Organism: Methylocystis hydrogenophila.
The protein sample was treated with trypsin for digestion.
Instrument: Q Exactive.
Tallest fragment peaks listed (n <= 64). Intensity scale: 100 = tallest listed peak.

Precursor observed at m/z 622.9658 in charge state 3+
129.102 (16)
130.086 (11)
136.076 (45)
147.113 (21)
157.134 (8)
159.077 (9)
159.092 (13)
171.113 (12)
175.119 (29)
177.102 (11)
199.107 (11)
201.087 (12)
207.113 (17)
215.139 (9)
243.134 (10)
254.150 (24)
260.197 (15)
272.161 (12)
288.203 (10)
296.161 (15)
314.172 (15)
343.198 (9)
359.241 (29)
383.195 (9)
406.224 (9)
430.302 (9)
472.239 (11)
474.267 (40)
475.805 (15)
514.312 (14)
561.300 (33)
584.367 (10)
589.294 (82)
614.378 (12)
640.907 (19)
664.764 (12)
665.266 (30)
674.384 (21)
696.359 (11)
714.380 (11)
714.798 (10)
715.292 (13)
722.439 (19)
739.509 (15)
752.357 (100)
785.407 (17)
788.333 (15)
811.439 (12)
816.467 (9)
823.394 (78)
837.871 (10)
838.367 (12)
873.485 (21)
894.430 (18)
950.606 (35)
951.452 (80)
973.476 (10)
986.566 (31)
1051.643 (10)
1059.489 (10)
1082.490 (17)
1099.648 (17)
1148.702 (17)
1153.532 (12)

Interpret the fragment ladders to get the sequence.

Precursor at m/z 622.9658 and 3+, hence neutral mass 1865.876 Da.

y series read C-terminus first; origin at water plus a proton (19.018):
y1 175.119: +156.101 = R
y2 288.203: +113.084 = L/I
y3 359.241: +71.038 = A
y4 474.267: +115.026 = D
y5 589.294: +115.027 = D
y6 752.357: +163.063 = Y
y7 823.394: +71.037 = A
y8 894.430: +71.036 = A
y9 951.452: +57.022 = G
y10 1082.490: +131.038 = M
y11 1153.532: +71.042 = A
MH+ minus the last y ion: 713.35 = a gap, not read here

b-ion ladder, read starting at the N-terminus, from a single proton (1.007):
b2 159.077: +158.070 = perhaps A + S, or G + T (order unknown)
b3 272.161: +113.084 = L/I
b4 343.198: +71.037 = A
b5 472.239: +129.041 = E
b(n) 785.407: +313.168 = a gap, not read here

Joining the ladders at b 472.239 and y 1153.532: 242.12 = perhaps E + L/I, or K + N, or N + Q (order unknown)

The steps fix [158.070 Da]LAE[242.12 Da]AMGAAYDDALR, where a mass stands for residues that they leave open. L is written for L/I.

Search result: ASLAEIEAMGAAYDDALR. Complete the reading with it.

158.070 Da is AS, whose residues add up to 158.069.
242.12 Da is IE, whose residues add up to 242.127.
Calculated mass 1865.883 Da; observed 1865.876 Da.

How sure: 0.99
Peaks accounted for:
| m/z | ion |
|---|---|
| 136.076 | imm Y |
| 159.077 | b2 |
| 175.119 | y1 |
| 201.087 | internal AE |
| 215.139 | internal EI-CO |
| 243.134 | internal EI |
| 254.150 | b3-H2O |
| 272.161 | b3 |
| 288.203 | y2 |
| 296.161 | internal LAE-H2O |
| 314.172 | internal LAE |
| 343.198 | b4 |
| 359.241 | y3 |
| 472.239 | b5 |
| 474.267 | y4 |
| 589.294 | y5 |
| 696.359 | b7-H2O |
| 752.357 | y6 |
| 785.407 | b8 |
| 823.394 | y7 |
| 894.430 | y8 |
| 951.452 | y9 |
| 1082.490 | y10 |
| 1153.532 | y11 |